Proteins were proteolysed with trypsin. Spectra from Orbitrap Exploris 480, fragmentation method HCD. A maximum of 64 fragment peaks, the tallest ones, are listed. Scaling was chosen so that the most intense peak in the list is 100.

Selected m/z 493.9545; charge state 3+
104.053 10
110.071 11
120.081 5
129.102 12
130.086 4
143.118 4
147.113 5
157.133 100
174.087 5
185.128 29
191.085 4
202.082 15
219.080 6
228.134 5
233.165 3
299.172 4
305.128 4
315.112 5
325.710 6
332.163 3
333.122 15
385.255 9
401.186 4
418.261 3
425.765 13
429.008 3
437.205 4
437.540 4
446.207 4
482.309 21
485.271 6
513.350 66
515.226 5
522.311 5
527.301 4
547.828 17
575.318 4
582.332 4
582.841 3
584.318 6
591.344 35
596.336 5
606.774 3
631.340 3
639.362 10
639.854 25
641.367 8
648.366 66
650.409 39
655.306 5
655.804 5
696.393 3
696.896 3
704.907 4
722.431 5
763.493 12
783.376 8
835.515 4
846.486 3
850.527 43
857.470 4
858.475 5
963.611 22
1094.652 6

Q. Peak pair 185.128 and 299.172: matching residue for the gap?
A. Gap of 114.044 observed, consistent with residue mass 114.043 for asparagine (N).

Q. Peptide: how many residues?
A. 13 residues in total.

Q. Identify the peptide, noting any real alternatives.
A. ALNSMLSLHPLRK
Confidence: 0.99

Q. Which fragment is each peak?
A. 104.05 -> imm M | 110.07 -> imm H | 129.10 -> y1-H2O | 130.09 -> y1-NH3 | 147.11 -> y1 | 157.13 -> a2 | 174.09 -> internal-NS-CO | 185.13 -> b2 | 191.09 -> internal-SM-CO | 202.08 -> internal-NS | 219.08 -> internal-SM | 228.13 -> internal-LN | 299.17 -> b3 | 315.11 -> internal-NSM-H2O | 325.71 -> y5(2+) | 332.16 -> internal-SML | 333.12 -> internal-NSM | 425.77 -> y7(2+) | 446.21 -> internal-LNSM | 482.31 -> y8(2+) | 513.35 -> y4 | 547.83 -> y9(2+) | 591.34 -> y10(2+) | 639.36 -> y11-H2O(2+) | 639.85 -> y11-NH3(2+) | 648.37 -> y11(2+) | 650.41 -> y5 | 696.39 -> y12-NH3(2+) | 696.90 -> y12-NH3(2+) iso1 | 704.91 -> y12(2+) | 763.49 -> y6 | 850.53 -> y7 | 963.61 -> y8 | 1094.65 -> y9

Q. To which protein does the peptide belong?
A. L-aspartate oxidase (Amuc_1079, B2UR20), residues 399 to 411.

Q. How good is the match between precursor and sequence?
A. The deviation from the calculated m/z of 493.9537 is +1.7 ppm.

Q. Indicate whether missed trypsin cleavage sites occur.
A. 1 left uncut: after R12.